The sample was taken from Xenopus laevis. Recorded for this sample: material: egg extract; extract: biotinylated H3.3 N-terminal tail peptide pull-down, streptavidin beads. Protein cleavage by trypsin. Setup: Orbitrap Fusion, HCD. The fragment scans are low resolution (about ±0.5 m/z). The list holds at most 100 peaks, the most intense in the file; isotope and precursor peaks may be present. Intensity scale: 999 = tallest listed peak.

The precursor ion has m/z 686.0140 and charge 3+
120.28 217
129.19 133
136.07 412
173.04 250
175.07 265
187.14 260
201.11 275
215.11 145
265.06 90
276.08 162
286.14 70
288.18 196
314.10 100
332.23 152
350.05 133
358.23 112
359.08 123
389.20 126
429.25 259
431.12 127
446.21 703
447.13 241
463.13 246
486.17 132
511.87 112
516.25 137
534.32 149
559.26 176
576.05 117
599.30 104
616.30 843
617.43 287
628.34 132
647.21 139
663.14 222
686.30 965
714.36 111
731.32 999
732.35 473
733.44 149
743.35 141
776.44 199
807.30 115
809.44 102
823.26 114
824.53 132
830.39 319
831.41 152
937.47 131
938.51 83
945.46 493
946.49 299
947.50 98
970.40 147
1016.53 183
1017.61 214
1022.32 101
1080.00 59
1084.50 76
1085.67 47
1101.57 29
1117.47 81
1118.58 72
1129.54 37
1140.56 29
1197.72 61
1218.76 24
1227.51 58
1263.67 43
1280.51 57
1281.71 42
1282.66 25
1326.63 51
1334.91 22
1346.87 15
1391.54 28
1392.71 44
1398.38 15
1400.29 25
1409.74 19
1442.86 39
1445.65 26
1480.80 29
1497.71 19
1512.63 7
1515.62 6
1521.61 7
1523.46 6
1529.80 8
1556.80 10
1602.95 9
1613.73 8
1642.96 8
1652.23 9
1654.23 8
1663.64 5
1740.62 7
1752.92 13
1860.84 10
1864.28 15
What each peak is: 136.07 = immonium Y, 173.04 = a(2), 175.07 = y(1), 201.11 = b(2), 288.18 = y(2), 389.20 = y(3), 429.25 = y(4)-17, 446.21 = y(4), 447.13 = y(4) isotope, 463.13 = b(4), 511.87 = b(9)-18^2+, 559.26 = y(5), 599.30 = y(6)-17, 616.30 = y(6), 617.43 = y(6) isotope, 647.21 = b(6), 663.14 = b(12)^2+, 714.36 = y(7)-17, 731.32 = y(7), 732.35 = y(7) isotope, 776.44 = b(7), 830.39 = y(8), 831.41 = y(8) isotope, 945.46 = y(9), 946.49 = y(9) isotope, 1016.53 = y(10), 1117.47 = y(11), 1118.58 = y(11) isotope, 1280.51 = y(12), 1391.54 = y(13)-18, 1392.71 = y(13)-17, 1480.80 = y(14), 1497.71 = b(14)
Possible identities:
  ISFDLAEYTADVDGLGTLR: 99%
Elemental formula: C91H142N22O32
Share of listed intensity explained: 59%
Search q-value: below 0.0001